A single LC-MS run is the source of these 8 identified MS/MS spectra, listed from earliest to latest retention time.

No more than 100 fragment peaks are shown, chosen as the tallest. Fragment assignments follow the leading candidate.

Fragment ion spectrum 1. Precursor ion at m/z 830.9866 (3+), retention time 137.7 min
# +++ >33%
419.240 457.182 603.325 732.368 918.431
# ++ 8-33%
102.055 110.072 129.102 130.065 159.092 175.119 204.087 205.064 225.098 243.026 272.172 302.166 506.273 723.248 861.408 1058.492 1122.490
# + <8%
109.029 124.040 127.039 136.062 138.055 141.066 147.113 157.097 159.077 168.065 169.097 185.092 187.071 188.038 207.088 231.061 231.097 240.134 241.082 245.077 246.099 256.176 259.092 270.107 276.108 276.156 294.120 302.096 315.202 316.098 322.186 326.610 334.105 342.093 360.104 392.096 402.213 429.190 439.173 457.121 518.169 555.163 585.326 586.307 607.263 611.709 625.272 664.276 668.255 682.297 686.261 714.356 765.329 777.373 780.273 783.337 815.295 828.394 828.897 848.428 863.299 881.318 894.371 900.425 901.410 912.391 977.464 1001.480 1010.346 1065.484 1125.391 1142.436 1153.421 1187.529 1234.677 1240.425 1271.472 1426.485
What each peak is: 175.119 is y1 +R, 322.186 is y2 +F, 419.240 is y3 +P, 506.273 is y4 +S, 603.325 is y5 +P, 302.166 is y5^2+, 732.368 is y6 +E, 861.408 is y7 +E, 918.431 is y8 +G, 1122.490 is y10 +GM[+15.9949], 225.098 is b2 +HS, 392.096 is b3 +S[+79.9663], 555.163 is b4 +Y, 326.610 is b5^2+ +P, 723.248 is b6 +A, 780.273 is b7 +G, 881.318 is b8 +T, 1125.391 is b10 +ED, 1240.425 is b11 +D, 1426.485 is b13 +EG, 402.213 is y3-NH3, 586.307 is y5-NH3, 714.356 is y6-H2O, 900.425 is y8-H2O, 901.410 is y8-NH3, 1058.492 is y10-CH4SO, 1187.529 is y11-CH4SO, 207.088 is b2-H2O, 294.120 is b3-H3PO4, 457.182 is b4-H3PO4, 625.272 is b6-H3PO4, 682.297 is b7-H3PO4, 783.337 is b8-H3PO4, 863.299 is b8-H2O, 912.391 is b9-H3PO4, 1142.436 is b11-H3PO4, 611.709 is b11-H2O^2+, 1271.472 is b12-H3PO4, 141.066 is internal-GT-H2O, 157.097 is internal-PS-CO, 159.077 is internal-GT, 169.097 is internal-PA, 185.092 is internal-PS, 187.071 is internal-EG, 205.064 is internal-GM[+15.9949], 231.061 is internal-DD, 231.097 is internal-TE, 241.082 is internal-EE-H2O, 245.077 is internal-ED, 259.092 is internal-EE, 302.096 is internal-DEG, 316.098 is internal-EGM[+15.9949]-H2O, 334.105 is internal-EGM[+15.9949], 342.093 is internal-EDD-H2O, 360.104 is internal-EDD, 102.055 is E immonium, 110.072 is H immonium
Rank 1: HSS[+79.9663]YPAGTEDDEGM[+15.9949]GEEPSPFR, strong; HS[+79.9663]SYPAGTEDDEGM[+15.9949]GEEPSPFR, very weak
Same sequence; the site is what is uncertain.
Mods: phosphorylation on S3 and oxidation on M14; Precursor error: +2.4 ppm; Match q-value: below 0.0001; Taxon: Homo sapiens; Residues whose order the peaks leave open: H1-S2, E9-D10

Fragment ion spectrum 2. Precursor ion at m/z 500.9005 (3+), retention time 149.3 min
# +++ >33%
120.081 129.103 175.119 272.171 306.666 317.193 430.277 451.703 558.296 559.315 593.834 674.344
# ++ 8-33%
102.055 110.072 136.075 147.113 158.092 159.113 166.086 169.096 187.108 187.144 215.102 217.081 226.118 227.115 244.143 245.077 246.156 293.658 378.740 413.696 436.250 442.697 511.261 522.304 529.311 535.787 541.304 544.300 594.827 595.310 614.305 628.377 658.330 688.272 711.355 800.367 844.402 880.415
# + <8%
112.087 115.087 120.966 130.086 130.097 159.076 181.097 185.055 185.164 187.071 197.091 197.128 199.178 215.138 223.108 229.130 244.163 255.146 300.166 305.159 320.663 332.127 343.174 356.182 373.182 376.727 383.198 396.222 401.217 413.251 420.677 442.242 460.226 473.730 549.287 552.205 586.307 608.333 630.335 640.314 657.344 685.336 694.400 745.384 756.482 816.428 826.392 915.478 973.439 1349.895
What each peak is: 175.119 is y1 +R, 246.156 is y2 +A, 317.193 is y3 +A, 430.277 is y4 +L, 559.315 is y5 +E, 674.344 is y6 +D, 745.384 is y7 +A, 244.143 is b2 +SR, 442.242 is b4 +PT, 158.092 is y1-NH3, 229.130 is y2-NH3, 300.166 is y3-NH3, 413.251 is y4-NH3, 541.304 is y5-H2O, 227.115 is b2-NH3, 511.261 is b5-H3PO4, 658.330 is b6-H3PO4, 844.402 is b8-H3PO4, 973.439 is b9-H3PO4, 102.055 is E immonium, 112.087 is R-NH3 immonium, 120.081 is F immonium
Rank 1: SRPTS[+79.9663]FADELAAR, strong
Mods: phosphorylation on S5; Precursor error: +1.8 ppm; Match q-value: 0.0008; Residues whose order the peaks leave open: S1-R2, P3-T4, S5-F6

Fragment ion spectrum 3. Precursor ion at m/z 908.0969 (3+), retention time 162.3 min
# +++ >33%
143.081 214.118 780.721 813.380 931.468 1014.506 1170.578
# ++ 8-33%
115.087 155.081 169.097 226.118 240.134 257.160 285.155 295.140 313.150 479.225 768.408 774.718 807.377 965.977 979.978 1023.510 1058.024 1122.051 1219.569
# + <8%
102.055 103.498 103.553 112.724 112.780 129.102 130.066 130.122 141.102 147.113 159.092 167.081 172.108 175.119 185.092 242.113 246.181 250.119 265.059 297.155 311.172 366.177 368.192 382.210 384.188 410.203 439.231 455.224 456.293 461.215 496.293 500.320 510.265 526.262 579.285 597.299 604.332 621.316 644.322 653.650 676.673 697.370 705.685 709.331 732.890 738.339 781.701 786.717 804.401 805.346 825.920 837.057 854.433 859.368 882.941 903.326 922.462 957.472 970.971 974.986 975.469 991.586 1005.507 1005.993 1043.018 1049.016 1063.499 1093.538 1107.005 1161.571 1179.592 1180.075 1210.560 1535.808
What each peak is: 175.119 is y1 +R, 456.293 is y4 +PLA, 991.586 is y10, 496.293 is y10^2+, 604.332 is y12^2+ +SE, 697.370 is y13^2+ +W, 732.890 is y14^2+ +A, 1535.808 is y15 +A, 768.408 is y15^2+, 825.920 is y16^2+ +D, 854.433 is y17^2+ +G, 882.941 is y18^2+ +G, 931.468 is y19^2+ +P, 1063.499 is y21^2+ +PS[+79.9663], 1107.005 is y22^2+ +S, 1219.569 is y25^2+ +PGA, 837.057 is y26^3+ +A, 143.081 is b2 +AA, 214.118 is b3 +A, 285.155 is b4 +A, 382.210 is b5 +P, 439.231 is b6 +G, 510.265 is b7 +A, 597.299 is b8 +S, 922.462 is y19-H2O^2+, 965.977 is y20-H3PO4^2+, 1014.506 is y21-H3PO4^2+, 1058.024 is y22-H3PO4^2+, 1093.538 is y23-H3PO4^2+, 1122.051 is y24-H3PO4^2+, 1170.578 is y25-H3PO4^2+, 1210.560 is y25-H2O^2+, 579.285 is b8-H2O, 115.087 is a2, 257.160 is a4, 141.102 is internal-AP-CO, 155.081 is internal-PG, 167.081 is internal-SP-H2O, 169.097 is internal-AP, 185.092 is internal-SP, 226.118 is internal-APG, 240.134 is internal-AAP, 265.059 is internal-PS[+79.9663], 297.155 is internal-AAPG, 311.172 is internal-AAAP, 313.150 is internal-PGAS, 410.203 is internal-PGASP, 102.055 is E immonium, 159.092 is W immonium
Rank 1: AAAAPGASPS[+79.9663]PGGDAAWSEAGPGPRPLAR, very strong
Mods: phosphorylation on S10; Precursor error: +1.0 ppm; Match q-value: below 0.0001; Taxon: Homo sapiens; Residues whose order the peaks leave open: P9-S10, S18-E19, A20-R25, P26-A28

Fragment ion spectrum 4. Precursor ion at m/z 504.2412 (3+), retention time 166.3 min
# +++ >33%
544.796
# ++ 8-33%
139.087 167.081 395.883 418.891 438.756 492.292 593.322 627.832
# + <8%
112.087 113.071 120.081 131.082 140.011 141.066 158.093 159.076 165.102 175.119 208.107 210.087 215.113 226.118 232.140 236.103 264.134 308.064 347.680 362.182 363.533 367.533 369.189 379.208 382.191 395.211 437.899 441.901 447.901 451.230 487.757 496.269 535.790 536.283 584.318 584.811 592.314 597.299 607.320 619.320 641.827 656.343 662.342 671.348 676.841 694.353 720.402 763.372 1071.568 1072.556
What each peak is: 175.119 is y1 +R, 232.140 is y2 +G, 379.208 is y3 +F, 492.292 is y4 +I, 607.320 is y5 +D, 720.402 is y6 +I, 438.756 is y7^2+ +R, 496.269 is y8^2+ +D, 544.796 is y9^2+ +P, 593.322 is y10^2+ +P, 395.883 is y10^3+, 159.076 is b2 +AS, 158.093 is y1-NH3, 215.113 is y2-NH3, 362.182 is y3-NH3, 487.757 is y8-NH3^2+, 535.790 is y9-H2O^2+, 536.283 is y9-NH3^2+, 584.318 is y10-H2O^2+, 584.811 is y10-NH3^2+, 627.832 is y11-H3PO4^2+, 671.348 is y12-H3PO4^2+, 141.066 is b2-H2O, 308.064 is b3-H2O, 131.082 is a2, 369.189 is internal-PDR, 597.299 is internal-PDRID, 694.353 is internal-PPDRID, 112.087 is R-NH3 immonium, 120.081 is F immonium
Rank 1: ASS[+79.9663]PPDRIDIFGR, very strong
Mods: phosphorylation on S3; Precursor error: +2.7 ppm; Taxon: Homo sapiens; Residues whose order the peaks leave open: A1-S2

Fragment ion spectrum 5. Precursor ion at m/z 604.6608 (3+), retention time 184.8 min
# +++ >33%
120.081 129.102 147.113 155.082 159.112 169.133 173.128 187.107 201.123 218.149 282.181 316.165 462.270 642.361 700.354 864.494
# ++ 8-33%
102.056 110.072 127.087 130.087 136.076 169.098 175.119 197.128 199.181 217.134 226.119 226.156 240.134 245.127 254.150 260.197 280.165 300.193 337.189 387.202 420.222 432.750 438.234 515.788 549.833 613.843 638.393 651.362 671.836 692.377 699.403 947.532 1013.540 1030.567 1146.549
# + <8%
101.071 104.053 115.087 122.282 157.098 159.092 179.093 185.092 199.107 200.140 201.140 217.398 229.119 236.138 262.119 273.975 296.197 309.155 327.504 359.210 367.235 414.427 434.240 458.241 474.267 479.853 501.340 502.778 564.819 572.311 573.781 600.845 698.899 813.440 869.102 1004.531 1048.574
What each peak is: 147.113 is y1 +K, 260.197 is y2 +L, 501.340 is y4 +QL, 638.393 is y5 +H, 864.494 is y7 +PE, 432.750 is y7^2+, 1146.549 is y9 +TT[+79.9663], 573.781 is y9^2+, 671.836 is y11^2+ +PV, 700.354 is y12^2+ +G, 813.440 is y14^2+ +LL, 187.107 is b2 +VS, 300.193 is b3 +L, 129.102 is y1-H2O, 130.087 is y1-NH3, 947.532 is y8-H3PO4, 474.267 is y8-H3PO4^2+, 1048.574 is y9-H3PO4, 651.362 is y12-H3PO4^2+, 169.098 is b2-H2O, 282.181 is b3-H2O, 159.112 is a2, 254.150 is internal-GPV, 367.235 is internal-LGPV, 101.071 is Q immonium, 102.056 is E immonium, 110.072 is H immonium
Rank 1: VSLLGPVTT[+79.9663]PEHQLLK, strong
Mods: phosphorylation on T9; Precursor error: +0.6 ppm; Taxon: Homo sapiens; Residues whose order the peaks leave open: V1-S2, P6-V7, T8-T9, P10-E11, Q13-L14

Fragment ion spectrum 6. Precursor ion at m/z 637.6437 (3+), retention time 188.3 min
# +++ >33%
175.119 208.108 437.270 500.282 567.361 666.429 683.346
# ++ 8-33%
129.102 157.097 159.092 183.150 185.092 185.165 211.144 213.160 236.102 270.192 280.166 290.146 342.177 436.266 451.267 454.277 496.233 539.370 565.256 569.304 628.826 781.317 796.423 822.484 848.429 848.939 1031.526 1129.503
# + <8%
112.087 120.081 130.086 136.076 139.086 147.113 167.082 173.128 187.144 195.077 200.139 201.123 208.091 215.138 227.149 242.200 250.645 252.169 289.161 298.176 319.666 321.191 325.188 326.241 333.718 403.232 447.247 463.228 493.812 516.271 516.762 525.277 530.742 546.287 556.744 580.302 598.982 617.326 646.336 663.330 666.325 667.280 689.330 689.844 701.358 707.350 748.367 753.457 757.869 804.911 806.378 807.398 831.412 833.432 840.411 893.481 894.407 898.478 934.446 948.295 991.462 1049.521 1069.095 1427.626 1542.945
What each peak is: 175.119 is y1 +R, 290.146 is y2 +D, 403.232 is y3 +L, 500.282 is y4 +P, 250.645 is y4^2+, 667.280 is y5 +S[+79.9663], 781.317 is y6 +N, 894.407 is y7 +L, 991.462 is y8 +P, 496.233 is y8^2+, 270.192 is b2 +RI, 454.277 is b4 +PS, 567.361 is b5 +I, 666.429 is b6 +V, 333.718 is b6^2+, 753.457 is b7 +S, 569.304 is y5-H3PO4, 683.346 is y6-H3PO4, 342.177 is y6-H3PO4^2+, 893.481 is y8-H3PO4, 447.247 is y8-H3PO4^2+, 530.742 is y9-H3PO4^2+, 436.266 is b4-H2O, 822.484 is b8-H3PO4, 242.200 is a2, 539.370 is a5, 157.097 is internal-PS-CO, 167.082 is internal-PS-H2O, 173.128 is internal-SI-CO, 183.150 is internal-IP-CO, 185.092 is internal-PS, 185.165 is internal-IV-CO, 201.123 is internal-SI, 211.144 is internal-IP, 213.160 is internal-IV, 280.166 is internal-IPS-H2O, 298.176 is internal-IPS, 325.188 is internal-PLN, 112.087 is R-NH3 immonium
Rank 1: RIPSIVSS[+79.9663]PLNS[+79.9663]PLDR, strong
Mods: phosphorylation on S8 and phosphorylation on S12; Precursor error: +1.5 ppm; Taxon: Homo sapiens; Residues whose order the peaks leave open: R1-I2, P3-S4

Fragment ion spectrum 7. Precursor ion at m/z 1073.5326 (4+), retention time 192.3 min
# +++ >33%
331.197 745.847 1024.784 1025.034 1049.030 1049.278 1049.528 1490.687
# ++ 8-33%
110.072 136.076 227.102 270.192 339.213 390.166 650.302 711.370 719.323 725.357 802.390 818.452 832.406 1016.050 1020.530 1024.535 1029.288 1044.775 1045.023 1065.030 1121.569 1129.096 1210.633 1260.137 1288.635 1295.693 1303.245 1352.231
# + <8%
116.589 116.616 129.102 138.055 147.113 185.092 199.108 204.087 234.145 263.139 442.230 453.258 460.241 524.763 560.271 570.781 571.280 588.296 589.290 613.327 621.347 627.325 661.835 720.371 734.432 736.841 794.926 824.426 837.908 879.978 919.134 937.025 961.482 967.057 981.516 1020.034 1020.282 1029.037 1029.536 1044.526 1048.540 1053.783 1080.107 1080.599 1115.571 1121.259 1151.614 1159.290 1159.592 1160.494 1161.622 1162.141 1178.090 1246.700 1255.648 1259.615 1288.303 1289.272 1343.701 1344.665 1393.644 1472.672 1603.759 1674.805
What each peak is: 147.113 is y1 +K, 234.145 is y2 +S, 331.197 is y3 +P, 460.241 is y4 +E, 588.296 is y5 +Q, 725.357 is y6 +H, 824.426 is y7 +V, 961.482 is y8 +H, 524.763 is y9^2+ +S, 589.290 is y10^2+ +E, 1393.644 is y12 +SE, 1490.687 is y13 +P, 745.847 is y13^2+, 1603.759 is y14 +L, 802.390 is y14^2+, 1674.805 is y15 +A, 837.908 is y15^2+, 270.192 is b2 +RL, 650.302 is b5 +S[+79.9663]NV, 1065.030 is b19^2+, 1178.090 is b21^2+ +PE, 1259.615 is b22^2+ +Y, 1344.665 is b24^2+ +VA, 129.102 is y1-H2O, 442.230 is y4-H2O, 1472.672 is y13-H2O, 736.841 is y13-H2O^2+, 339.213 is b3-H3PO4, 453.258 is b4-H3PO4, 719.323 is b6-H3PO4, 832.406 is b7-H3PO4, 570.781 is b11-H3PO4^2+, 627.325 is b12-H3PO4^2+, 720.371 is b14-H3PO4^2+, 1016.050 is b19-H3PO4^2+, 1129.096 is b21-H3PO4^2+, 1210.633 is b22-H3PO4^2+, 1295.693 is b24-H3PO4^2+, 1352.231 is b25-H3PO4^2+, 1049.030 is prec-H3PO4^4+, 185.092 is internal-PS, 199.108 is internal-PE-CO, 227.102 is internal-PE, 263.139 is internal-YV, 390.166 is internal-PEY, 560.271 is internal-PEYVA, 110.072 is H immonium, 136.076 is Y immonium, 571.280 is b11-H3PO4^2+ M+1, 1049.278 is prec-H3PO4^4+ M+1, 1049.528 is prec-H3PO4^4+ M+2
Rank 1: RLS[+79.9663]NVS[+79.9663]LPGPGLSVPRPLQPEYVALPSEESHVHQEPSK, very strong
Mods: phosphorylation on S3 and phosphorylation on S6; Precursor error: +3.2 ppm; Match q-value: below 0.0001; Taxon: Homo sapiens; Residues whose order the peaks leave open: R1-L2, S3-V5, S6-Q19, P20-E21, S27-E28

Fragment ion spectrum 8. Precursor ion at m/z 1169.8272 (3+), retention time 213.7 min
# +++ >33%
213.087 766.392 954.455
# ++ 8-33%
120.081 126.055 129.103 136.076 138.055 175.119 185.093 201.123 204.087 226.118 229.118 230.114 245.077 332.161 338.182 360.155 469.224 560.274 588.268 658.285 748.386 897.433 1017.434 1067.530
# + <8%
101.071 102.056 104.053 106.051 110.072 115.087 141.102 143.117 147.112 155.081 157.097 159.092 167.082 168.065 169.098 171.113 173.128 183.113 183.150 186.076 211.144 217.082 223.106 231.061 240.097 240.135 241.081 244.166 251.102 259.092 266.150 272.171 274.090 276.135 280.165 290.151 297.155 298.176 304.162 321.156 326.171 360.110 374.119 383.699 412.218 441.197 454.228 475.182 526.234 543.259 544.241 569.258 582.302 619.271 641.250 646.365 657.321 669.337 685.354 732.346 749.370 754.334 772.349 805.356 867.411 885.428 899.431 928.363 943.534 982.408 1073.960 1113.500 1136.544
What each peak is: 175.119 is y1 +R, 338.182 is y2 +Y, 469.224 is y3 +M, 582.302 is y4 +L, 669.337 is y5 +S, 766.392 is y6 +P, 383.699 is y6^2+, 897.433 is y7 +M, 954.455 is y8 +G, 1067.530 is y9 +I, 229.118 is b2 +DL, 326.171 is b3 +P, 441.197 is b4 +D, 588.268 is b5 +F, 772.349 is b7 +PS, 885.428 is b8 +I, 321.156 is y2-NH3, 748.386 is y6-H2O, 749.370 is y6-NH3, 1136.544 is y10-H3PO4, 754.334 is b7-H2O, 1113.500 is b10-NH3, 201.123 is a2, 298.176 is a3, 560.274 is a5, 141.102 is internal-PA-CO, 143.117 is internal-GL-CO, 157.097 is internal-PS-CO, 167.082 is internal-PS-H2O, 169.098 is internal-PA, 171.113 is internal-GL, 183.150 is internal-LP-CO, 185.093 is internal-PS, 211.144 is internal-LP, 213.087 is internal-PD, 217.082 is internal-DT, 226.118 is internal-PAG, 231.061 is internal-DD, 245.077 is internal-DE, 332.161 is internal-FPS, 360.155 is internal-PDF, 412.218 is internal-PSIN, 454.228 is internal-PAGLD, 543.259 is internal-PSINM, 544.241 is internal-PDFPS, 569.258 is internal-PAGLDD, 657.321 is internal-PDFPSI, 658.285 is internal-PSINMD, 102.056 is E immonium, 104.053 is M immonium, 120.081 is F immonium, 136.076 is Y immonium
Rank 1: DLPDFPSINMDPAGLDDEDDTS[+79.9663]IGMPSLMYR, strong; DLPDFPSINMDPAGLDDEDDT[+79.9663]SIGMPSLMYR, very weak
Same sequence; the site is what is uncertain.
Mods: phosphorylation on S22; Precursor error: -0.2 ppm; Taxon: Homo sapiens; Residues whose order the peaks leave open: D1-L2, P6-S7, N9-S22

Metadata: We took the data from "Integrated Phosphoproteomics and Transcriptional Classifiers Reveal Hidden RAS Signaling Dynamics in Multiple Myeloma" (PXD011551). This one is from Homo sapiens. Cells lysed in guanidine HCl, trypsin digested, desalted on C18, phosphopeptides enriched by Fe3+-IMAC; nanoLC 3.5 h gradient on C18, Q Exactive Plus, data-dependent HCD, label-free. Sample conditions: health: multiple myeloma; strain: MM.1S; extract: phosphopeptide enrichment (Fe3+-IMAC). Digestion: trypsin. The measurements used Q Exactive Plus as the mass spectrometer and HCD for fragmentation.